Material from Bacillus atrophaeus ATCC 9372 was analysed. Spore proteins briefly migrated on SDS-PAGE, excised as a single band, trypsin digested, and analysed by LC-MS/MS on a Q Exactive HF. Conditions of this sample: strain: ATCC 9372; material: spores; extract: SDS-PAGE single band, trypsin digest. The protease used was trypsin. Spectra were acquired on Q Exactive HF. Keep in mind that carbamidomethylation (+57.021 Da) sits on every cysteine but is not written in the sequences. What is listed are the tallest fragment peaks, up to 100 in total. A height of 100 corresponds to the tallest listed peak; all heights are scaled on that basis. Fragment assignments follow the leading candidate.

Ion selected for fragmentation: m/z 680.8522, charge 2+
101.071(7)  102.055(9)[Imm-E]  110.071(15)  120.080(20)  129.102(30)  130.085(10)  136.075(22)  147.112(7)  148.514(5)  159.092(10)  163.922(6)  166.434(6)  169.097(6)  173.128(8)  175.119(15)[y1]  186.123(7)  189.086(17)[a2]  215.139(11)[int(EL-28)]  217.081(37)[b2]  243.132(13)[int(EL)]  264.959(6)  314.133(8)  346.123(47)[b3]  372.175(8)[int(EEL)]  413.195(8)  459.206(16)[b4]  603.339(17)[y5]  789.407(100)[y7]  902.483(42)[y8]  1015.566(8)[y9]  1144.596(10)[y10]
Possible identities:
#1 SEELIGEIVSER 0.99
Calculated mass: 1359.6882 Da; Precursor mass error: +1.2 ppm; Cleavages seen: 6 of 11; From protein: Ion channel associated enzyme (BATR1942_20010, A0ABM5M4F4); Residues: 64-75; Protein's organism: Bacillus atrophaeus